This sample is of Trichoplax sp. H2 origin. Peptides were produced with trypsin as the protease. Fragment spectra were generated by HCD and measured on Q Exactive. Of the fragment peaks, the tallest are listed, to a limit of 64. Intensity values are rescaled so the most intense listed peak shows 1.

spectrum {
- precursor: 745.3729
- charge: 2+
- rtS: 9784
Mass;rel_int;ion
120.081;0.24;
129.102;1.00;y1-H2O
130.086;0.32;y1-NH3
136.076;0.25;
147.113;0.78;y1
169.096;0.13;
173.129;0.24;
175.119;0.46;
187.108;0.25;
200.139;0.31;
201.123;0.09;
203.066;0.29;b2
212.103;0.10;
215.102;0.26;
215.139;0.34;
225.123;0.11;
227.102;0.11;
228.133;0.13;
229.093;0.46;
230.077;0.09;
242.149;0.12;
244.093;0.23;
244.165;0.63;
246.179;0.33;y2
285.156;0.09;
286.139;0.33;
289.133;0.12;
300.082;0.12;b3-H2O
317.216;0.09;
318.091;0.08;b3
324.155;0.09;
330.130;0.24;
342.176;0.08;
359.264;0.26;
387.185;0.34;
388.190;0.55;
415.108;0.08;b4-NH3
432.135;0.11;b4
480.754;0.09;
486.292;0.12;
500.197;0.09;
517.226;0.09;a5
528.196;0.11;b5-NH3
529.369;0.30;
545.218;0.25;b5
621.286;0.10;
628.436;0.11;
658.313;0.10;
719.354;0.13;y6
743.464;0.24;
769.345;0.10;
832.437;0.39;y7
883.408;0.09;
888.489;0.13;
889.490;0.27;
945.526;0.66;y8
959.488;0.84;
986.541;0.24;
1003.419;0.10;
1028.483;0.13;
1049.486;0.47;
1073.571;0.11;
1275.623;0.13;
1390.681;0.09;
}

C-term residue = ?
K (lysine).

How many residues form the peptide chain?
A total of 13 residues.

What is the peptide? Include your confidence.
1) SDDNIIIQDTEVK (near certain, 99%)

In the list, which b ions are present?
b2, b3, b4 and b5.

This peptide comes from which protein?
isoleucine--tRNA ligase (TRIADDRAFT_25814, B3RWY6, Trichoplax adhaerens), residues 1052 to 1064.

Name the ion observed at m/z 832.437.
m/z 832.437: y7, the last 7 residues (IQDTEVK), charge 1+.

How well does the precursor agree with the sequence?
m/z calculated: 745.3727. Resulting error: +0.3 ppm.